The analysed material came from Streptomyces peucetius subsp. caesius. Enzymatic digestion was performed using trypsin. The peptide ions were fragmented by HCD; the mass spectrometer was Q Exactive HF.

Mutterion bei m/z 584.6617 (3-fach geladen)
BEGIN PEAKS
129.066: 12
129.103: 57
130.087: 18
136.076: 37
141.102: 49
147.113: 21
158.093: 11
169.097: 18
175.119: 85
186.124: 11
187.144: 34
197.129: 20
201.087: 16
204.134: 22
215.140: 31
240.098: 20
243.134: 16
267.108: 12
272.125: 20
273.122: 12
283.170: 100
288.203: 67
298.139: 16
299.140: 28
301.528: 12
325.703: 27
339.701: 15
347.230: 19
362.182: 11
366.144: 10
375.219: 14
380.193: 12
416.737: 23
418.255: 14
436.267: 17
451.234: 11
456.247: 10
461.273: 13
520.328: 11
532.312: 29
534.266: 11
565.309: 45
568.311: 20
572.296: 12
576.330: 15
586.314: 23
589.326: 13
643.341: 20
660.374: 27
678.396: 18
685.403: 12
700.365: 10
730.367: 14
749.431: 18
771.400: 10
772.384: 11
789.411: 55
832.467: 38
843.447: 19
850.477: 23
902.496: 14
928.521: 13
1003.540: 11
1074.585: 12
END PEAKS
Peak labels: 147.113 is y1 +K; 347.230 is y3 +SI; 461.273 is y4 +N; 532.312 is y5 +A; 660.374 is y6 +Q; 789.411 is y7 +E; 902.496 is y8 +I; 1003.540 is y9 +T; 1074.585 is y10 +A; 186.124 is b1 +(cam)-K; 436.267 is b3 +IH; 565.309 is b4 +E; 678.396 is b5 +I; 339.701 is b5(2+); 749.431 is b6 +A; 375.219 is b6(2+); 850.477 is b7 +T; 129.103 is y1-H2O; 130.087 is y1-NH3; 643.341 is y6-NH3; 771.400 is y7-H2O; 772.384 is y7-NH3; 141.102 is b2-H2O(2+); 418.255 is b3-H2O; 832.467 is b7-H2O; 416.737 is b7-H2O(2+); 273.122 is internal ANS; 362.182 is internal IHE-H2O; 380.193 is internal IHE; 451.234 is internal HEIA
What it could be:
* (cam)-KIHEIATIEQANSIK 75%
* K(cam)IHEIATIEQANSIK 10%
The fragments leave the site open.
Protein's organism: Streptomyces peucetius